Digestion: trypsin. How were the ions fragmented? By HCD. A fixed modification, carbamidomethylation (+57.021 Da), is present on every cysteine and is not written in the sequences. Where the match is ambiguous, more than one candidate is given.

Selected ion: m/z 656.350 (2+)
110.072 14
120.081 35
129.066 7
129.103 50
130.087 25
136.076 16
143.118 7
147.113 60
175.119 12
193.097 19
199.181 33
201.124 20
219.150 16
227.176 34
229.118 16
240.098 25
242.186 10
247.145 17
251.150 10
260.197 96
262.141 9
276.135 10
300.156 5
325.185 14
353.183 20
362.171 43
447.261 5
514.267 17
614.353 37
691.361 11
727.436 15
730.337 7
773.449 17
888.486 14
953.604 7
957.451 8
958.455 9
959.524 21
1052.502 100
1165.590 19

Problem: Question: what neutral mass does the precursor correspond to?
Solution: 1310.685 Da, from (m/z − 1.00728) × 2.

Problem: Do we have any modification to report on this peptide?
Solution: Yes, it carries cyclisation to pyroglutamate on the N-terminus.

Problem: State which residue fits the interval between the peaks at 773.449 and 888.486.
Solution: It works out to 115.037, which fits aspartate (D) (residue mass 115.027).

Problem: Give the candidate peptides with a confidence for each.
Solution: [Gln->pyro-Glu]-QQIADLREDLK (near certain, 99%)

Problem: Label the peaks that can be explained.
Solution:
y1 +K: 147.113
y2 +L: 260.197
y6: 773.449
y7 +D: 888.486
y8 +A: 959.524
b2 +[Gln->pyro-Glu]-QQ: 240.098
b3 +I: 353.183
b9: 1052.502
b10 +L: 1165.590
y1-18: 129.103
y1-17: 130.087
y2-18: 242.186
a3: 325.185
int. DL-28: 201.124
int. DL: 229.118
int. IAD: 300.156
int. DLRE: 514.267